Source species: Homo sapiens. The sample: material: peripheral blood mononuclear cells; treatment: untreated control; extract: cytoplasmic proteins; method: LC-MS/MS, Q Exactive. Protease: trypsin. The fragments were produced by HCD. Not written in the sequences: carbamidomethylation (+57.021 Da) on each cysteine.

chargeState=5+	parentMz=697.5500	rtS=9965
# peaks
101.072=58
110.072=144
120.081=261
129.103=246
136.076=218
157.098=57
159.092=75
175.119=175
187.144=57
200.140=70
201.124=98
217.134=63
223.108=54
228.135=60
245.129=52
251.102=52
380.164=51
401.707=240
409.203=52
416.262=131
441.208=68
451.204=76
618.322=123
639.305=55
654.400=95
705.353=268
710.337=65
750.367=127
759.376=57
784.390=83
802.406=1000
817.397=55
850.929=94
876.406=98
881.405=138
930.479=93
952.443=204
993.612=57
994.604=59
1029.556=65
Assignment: YSFKGPHLVQSDGTVPFWAHAGNAIPSSDQIR at M+1
Est. probability: 75%
Runners-up: YSFKGPHLVQSDGTVPFWAHAGN(deam)AIPSSDQIR, 10%
Deamidation and a 13C precursor both add about 1 Da.
Protein match: Protein ERGIC-53 (LMAN1, P49257) | Position in protein: 50-81 | Organism: Homo sapiens
Peaks accounted for, assuming the first:
imm(Q)	101.072
imm(H)	110.072
imm(F)	120.081
imm(Y)	136.076
imm(W)	159.092
y1	175.119
internal VQ-CO	200.140
internal TV	201.124
internal PF-CO	217.134
a2	223.108
internal VQ	228.135
internal PF	245.129
b2	251.102
b3-H2O	380.164
y7++	401.707
b7++	409.203
y3	416.262
y5	618.322
internal PFWAH	639.305
y6	705.353
internal PFWAHA	710.337
b14-H2O++	750.367
b14++	759.376
y7-H2O	784.390
y7	802.406
b7	817.397
b8	930.479
b9	1029.556